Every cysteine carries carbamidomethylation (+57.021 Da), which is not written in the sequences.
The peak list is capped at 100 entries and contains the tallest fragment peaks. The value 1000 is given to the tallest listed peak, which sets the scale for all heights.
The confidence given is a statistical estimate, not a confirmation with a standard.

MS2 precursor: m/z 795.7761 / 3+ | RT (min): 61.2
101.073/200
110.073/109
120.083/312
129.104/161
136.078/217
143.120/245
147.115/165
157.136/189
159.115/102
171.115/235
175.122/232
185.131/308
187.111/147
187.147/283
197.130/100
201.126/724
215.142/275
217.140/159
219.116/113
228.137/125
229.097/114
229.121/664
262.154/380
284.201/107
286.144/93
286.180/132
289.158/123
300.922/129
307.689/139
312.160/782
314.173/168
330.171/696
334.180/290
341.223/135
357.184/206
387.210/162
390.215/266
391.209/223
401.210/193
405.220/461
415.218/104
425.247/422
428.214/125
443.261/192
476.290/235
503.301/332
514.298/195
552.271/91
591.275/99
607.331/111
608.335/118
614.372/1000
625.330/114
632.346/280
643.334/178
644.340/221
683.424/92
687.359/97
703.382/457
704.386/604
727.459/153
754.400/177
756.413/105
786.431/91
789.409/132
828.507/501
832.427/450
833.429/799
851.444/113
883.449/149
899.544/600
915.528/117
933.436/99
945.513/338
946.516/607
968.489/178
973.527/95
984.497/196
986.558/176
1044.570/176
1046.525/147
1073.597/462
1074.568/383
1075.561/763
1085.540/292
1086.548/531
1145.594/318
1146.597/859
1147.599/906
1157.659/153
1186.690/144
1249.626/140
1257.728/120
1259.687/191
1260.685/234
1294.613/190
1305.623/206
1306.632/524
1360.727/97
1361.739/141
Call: VEQAYDVQLVNNLATLPGVVSR
Assignment confidence: very high
PTMs: none; Formula: C105H173N29O34; Theoretical neutral mass: 2384.2700 Da; Precursor error: +15.3 ppm; Intensity explained: 23%; Bond coverage: 13 of 21; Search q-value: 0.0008; Measured neutral mass: 2384.306 Da
Annotated peaks: 101.07 (Imm-Q); 136.08 (Imm-Y); 175.12 (y1); 201.13 (a2); 229.12 (b2); 262.15 (y2); 286.18 (LAT internal); 307.69 (y6^2); 341.22 (VQL internal); 357.18 (b3); 428.21 (b4); 443.26 (y4-NH3); 591.28 (b5); 614.37 (y6); 727.46 (y7); 828.51 (y8); 899.54 (y9); 933.44 (b8); 1046.53 (b9); 1145.59 (b10)
Apparently also in the isolation window: DITLAELEAELQSR [z=2] - 330.17 (b3); 390.22 (y3); 503.30 (y4); 514.30 (b5); 632.35 (y5); 643.33 (b6); 703.38 (y6); 832.43 (y7); 945.51 (y8)

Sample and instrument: The sample: material: bacterial cells; medium: meat simulation medium; time: exponential growth phase. Enzyme: trypsin. Instrument: Q Exactive HF-X; fragmentation: HCD.